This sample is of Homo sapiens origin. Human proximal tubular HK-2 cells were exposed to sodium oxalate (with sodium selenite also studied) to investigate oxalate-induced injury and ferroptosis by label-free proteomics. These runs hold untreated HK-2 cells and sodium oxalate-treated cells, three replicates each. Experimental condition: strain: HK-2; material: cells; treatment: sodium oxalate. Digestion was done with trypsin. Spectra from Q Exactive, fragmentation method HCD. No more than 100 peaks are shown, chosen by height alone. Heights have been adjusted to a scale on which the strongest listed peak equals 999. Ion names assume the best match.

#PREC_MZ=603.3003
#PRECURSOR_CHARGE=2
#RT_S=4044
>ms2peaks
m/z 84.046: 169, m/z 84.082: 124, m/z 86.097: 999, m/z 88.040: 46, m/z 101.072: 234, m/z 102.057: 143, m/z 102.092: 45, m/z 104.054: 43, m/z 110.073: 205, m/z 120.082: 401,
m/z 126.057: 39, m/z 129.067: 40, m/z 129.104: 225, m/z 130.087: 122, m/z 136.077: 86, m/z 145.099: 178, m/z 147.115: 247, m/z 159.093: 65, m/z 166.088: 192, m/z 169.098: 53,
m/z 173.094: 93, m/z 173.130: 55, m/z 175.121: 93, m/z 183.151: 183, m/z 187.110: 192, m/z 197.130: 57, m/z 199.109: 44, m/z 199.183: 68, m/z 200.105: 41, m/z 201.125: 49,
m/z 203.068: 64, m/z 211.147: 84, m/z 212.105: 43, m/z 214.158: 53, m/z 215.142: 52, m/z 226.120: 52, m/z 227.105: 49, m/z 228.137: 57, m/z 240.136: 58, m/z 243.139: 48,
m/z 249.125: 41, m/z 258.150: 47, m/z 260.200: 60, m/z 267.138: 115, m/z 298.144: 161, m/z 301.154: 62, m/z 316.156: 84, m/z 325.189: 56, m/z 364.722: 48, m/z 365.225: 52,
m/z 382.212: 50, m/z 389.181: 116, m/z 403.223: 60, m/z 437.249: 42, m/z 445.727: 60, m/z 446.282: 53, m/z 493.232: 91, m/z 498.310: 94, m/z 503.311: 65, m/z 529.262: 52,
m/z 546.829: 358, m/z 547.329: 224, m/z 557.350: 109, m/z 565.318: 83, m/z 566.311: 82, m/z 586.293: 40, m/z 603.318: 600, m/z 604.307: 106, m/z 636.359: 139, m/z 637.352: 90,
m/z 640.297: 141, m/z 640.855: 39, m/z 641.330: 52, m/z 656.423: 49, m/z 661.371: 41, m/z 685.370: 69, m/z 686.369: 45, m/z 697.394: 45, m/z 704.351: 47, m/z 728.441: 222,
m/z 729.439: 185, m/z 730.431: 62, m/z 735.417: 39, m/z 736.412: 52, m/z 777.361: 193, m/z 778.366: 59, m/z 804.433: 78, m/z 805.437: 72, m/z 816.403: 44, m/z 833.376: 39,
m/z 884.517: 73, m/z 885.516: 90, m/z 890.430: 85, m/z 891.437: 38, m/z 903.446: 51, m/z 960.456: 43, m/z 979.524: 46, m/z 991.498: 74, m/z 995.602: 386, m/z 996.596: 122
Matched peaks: 86.097 = immonium L/I, 120.082 = immonium F, 147.115 = y1, 129.104 = y1-H2O, 110.073 = immonium H, 777.361 = y5, 298.144 = b3-H2O, 640.297 = y4, 84.082 = immonium K-NH3, 130.087 = y1-NH3, 389.181 = y5^2, 493.232 = y3, 890.430 = y6, 316.156 = b3, 566.311 = b5, 159.093 = immonium W, 203.068 = b2, 445.727 = y6^2, 778.366 = y5 iso1, 88.040 = a1, 891.437 = y6 iso1
First choice: DSLIHFC[Carbamidomethyl]WK
Confidence: secure, 99%
Could also be: none found
Formula: C56H80N14O14S
Error: +13.4 ppm
Cleavages seen: 6 of 8
From protein: Proteasomal ubiquitin receptor ADRM1 (ADRM1, Q16186)
Precursor neutral mass: 1204.586 Da